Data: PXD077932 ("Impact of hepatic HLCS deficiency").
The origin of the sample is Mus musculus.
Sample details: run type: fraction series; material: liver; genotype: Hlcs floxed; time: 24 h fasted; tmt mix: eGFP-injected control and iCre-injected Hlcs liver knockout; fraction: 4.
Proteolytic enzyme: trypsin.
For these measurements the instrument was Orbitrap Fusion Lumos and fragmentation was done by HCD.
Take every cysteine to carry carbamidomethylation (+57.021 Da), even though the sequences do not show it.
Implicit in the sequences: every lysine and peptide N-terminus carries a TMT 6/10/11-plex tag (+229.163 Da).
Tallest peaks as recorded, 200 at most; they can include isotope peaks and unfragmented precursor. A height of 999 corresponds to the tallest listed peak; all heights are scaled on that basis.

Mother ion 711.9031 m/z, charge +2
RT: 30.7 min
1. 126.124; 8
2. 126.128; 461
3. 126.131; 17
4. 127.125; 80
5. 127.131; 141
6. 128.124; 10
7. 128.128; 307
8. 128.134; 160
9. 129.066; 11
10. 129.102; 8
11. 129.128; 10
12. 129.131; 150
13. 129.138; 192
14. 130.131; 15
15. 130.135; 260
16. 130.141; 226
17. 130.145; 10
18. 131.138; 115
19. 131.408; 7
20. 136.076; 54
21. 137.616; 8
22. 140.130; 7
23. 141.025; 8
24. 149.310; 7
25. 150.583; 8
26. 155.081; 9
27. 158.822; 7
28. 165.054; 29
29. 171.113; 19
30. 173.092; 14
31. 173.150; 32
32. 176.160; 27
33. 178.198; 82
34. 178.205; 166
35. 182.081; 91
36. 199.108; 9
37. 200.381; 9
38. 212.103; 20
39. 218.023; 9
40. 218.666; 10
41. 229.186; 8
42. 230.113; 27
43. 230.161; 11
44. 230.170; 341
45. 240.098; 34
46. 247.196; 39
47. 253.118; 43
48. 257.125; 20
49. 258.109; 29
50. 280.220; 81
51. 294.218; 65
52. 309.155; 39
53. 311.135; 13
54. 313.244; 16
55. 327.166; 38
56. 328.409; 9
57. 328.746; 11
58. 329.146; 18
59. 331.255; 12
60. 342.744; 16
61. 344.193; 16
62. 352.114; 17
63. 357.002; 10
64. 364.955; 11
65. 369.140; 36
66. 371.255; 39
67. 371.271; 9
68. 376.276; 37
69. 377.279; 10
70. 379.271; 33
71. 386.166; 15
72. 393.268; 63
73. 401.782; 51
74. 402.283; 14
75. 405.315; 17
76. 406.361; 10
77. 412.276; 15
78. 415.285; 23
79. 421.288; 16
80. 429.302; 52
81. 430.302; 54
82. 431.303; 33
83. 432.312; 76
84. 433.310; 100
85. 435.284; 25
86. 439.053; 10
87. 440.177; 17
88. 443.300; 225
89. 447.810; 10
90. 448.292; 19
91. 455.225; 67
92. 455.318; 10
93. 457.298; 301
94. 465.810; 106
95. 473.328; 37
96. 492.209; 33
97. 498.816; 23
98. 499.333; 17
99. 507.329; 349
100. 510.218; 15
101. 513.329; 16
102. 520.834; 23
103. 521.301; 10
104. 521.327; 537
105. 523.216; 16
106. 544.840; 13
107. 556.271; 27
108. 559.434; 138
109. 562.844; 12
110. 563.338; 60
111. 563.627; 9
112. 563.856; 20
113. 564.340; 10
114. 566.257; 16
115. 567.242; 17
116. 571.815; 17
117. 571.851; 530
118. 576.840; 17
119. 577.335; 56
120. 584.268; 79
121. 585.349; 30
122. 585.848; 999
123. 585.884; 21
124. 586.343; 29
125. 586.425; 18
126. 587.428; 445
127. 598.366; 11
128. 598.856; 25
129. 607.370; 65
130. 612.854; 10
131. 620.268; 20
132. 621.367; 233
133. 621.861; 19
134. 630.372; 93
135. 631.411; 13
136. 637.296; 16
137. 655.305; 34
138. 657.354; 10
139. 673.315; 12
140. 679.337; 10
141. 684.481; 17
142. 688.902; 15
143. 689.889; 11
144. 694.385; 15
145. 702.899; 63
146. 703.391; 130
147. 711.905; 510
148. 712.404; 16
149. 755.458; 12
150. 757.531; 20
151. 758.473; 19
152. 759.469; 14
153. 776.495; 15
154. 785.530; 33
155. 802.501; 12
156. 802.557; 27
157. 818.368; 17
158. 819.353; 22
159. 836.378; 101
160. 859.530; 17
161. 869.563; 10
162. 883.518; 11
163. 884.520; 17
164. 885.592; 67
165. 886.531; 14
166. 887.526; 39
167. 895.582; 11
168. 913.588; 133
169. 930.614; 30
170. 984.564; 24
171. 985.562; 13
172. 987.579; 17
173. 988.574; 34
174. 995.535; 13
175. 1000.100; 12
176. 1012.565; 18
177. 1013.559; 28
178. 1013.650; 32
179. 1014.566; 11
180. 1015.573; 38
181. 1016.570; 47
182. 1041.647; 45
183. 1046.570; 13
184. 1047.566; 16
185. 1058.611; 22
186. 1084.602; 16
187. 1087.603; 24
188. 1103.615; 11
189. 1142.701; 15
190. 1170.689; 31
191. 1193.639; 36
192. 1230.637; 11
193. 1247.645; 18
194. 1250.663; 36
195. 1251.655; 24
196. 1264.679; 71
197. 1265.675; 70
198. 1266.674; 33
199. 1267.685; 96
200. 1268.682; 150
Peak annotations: [(126.124, "tag reporter"), (126.128, "tag reporter"), (126.131, "tag reporter"), (127.125, "tag reporter"), (127.131, "tag reporter"), (128.124, "tag reporter"), (128.128, "tag reporter"), (128.134, "tag reporter"), (129.128, "tag reporter"), (129.131, "tag reporter"), (129.138, "tag reporter"), (130.131, "tag reporter"), (130.135, "tag reporter"), (130.141, "tag reporter"), (130.145, "tag reporter"), (131.138, "tag reporter"), (136.076, "immonium Y"), (171.113, "internal PT-CO"), (182.081, "y_1"), (199.108, "internal PT"), (212.103, "internal TQ-H2O"), (230.113, "internal TQ"), (230.170, "intact tag"), (240.098, "internal QE-H2O"), (253.118, "y_2"), (257.125, "internal QQ"), (258.109, "internal QE"), (309.155, "internal PTQ-H2O"), (311.135, "internal QEA-H2O"), (327.166, "internal PTQ"), (329.146, "internal QEA"), (386.166, "internal QQE"), (448.292, "b_4-H2O^2"), (455.225, "internal PTQQ"), (457.298, "b_4^2"), (492.209, "y_4-H2O"), (510.218, "y_4"), (521.327, "b_5^2"), (559.434, "a_1"), (576.840, "b_6-H2O^2"), (577.335, "b_6-NH3^2"), (584.268, "internal PTQQE"), (585.848, "b_6^2"), (587.428, "b_1"), (612.854, "b_7-NH3^2"), (620.268, "y_5-H2O"), (621.367, "b_7^2"), (655.305, "internal PTQQEA"), (684.481, "b_2"), (702.899, "precursor-H2O^2"), (703.391, "precursor-NH3^2"), (711.905, "precursor^2"), (712.404, "precursor^2 iso1"), (757.531, "a_3"), (785.530, "b_3"), (818.368, "y_7-H2O"), (819.353, "y_7-NH3"), (836.378, "y_7"), (885.592, "a_4"), (895.582, "b_4-H2O"), (913.588, "b_4"), (1013.650, "a_5"), (1041.647, "b_5"), (1142.701, "a_6"), (1170.689, "b_6")]
Proposed sequence: KPTQQEAY (secure, 99%)
Calculated mass: 1421.7920 Da
Matched intensity: 61%
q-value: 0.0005
Source protein: Choline dehydrogenase, mitochondrial (Chdh, Q8BJ64)
Location: 415-422
Species: Mus musculus
Precursor neutral mass: 1421.792 Da